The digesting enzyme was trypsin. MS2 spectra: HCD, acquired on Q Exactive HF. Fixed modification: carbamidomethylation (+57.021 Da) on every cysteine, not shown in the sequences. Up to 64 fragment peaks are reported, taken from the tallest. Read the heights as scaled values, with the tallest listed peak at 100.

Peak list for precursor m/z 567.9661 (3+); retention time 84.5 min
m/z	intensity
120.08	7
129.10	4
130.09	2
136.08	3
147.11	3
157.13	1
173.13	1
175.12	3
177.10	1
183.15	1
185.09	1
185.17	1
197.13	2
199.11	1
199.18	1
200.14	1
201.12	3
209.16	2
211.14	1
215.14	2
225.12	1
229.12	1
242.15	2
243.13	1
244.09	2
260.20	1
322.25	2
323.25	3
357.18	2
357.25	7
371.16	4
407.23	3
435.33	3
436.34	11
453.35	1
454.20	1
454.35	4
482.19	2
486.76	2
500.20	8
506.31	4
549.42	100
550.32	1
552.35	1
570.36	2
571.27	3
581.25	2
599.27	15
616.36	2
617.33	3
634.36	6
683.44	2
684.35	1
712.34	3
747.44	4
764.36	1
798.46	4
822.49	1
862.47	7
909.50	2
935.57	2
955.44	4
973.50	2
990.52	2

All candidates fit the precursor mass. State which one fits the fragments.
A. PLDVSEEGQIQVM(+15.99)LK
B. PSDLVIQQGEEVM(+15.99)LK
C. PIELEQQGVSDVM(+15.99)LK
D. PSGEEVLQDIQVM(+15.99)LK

(D)

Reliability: 99%
Fragment ions: y1-H2O 129.10, y1-NH3 130.09, y1 147.11, b2 185.09, y2 260.20, int LQD 357.18, b4 371.16, y3 407.23, b5-H2O 482.19, y8-H2O^2 486.76, b5 500.20, y4 506.31, y5-CH4SO 570.36, b6-H2O 581.25, b6 599.27, y5-NH3 617.33, y5 634.36, y6-CH4SO 683.44, b7 712.34, y6 747.44, y7 862.47, b9 955.44, y8-NH3 973.50, y8 990.52